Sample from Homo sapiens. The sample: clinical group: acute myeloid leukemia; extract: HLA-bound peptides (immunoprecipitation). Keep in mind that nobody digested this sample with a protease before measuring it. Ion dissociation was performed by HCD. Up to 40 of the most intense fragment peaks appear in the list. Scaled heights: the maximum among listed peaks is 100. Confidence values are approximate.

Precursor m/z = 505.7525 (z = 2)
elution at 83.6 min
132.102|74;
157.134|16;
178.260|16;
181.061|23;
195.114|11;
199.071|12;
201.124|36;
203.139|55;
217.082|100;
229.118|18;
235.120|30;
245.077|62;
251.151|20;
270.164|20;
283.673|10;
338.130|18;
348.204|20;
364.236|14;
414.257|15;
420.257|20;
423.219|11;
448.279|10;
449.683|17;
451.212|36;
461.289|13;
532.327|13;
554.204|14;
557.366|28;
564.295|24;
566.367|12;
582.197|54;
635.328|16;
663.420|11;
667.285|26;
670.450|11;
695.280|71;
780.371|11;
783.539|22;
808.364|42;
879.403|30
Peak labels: 217.082: a2, 132.102: y1, 695.280: b6, 245.077: b2, 203.139: y2, 582.197: b5, 808.364: b7, 451.212: internal-CPHL, 235.120: internal-PH, 879.403: b8, 667.285: a6, 251.151: internal-HL, 348.204: internal-PHL, 338.130: internal-CPH, 554.204: a5, 364.236: internal-HLI, 532.327: internal-PHLIA, 461.289: internal-PHLI, 566.367: y5, 780.371: a7, 663.420: y6
Ranked matches:
1. DECPHLIAL [firm]
PTMs: none
Calculated mass: 1009.4903 Da
Precursor mass error: +0.2 ppm
Matched intensity: 68%
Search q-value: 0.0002
Neutral mass: 1009.490 Da
Order taken from the database: D1-E2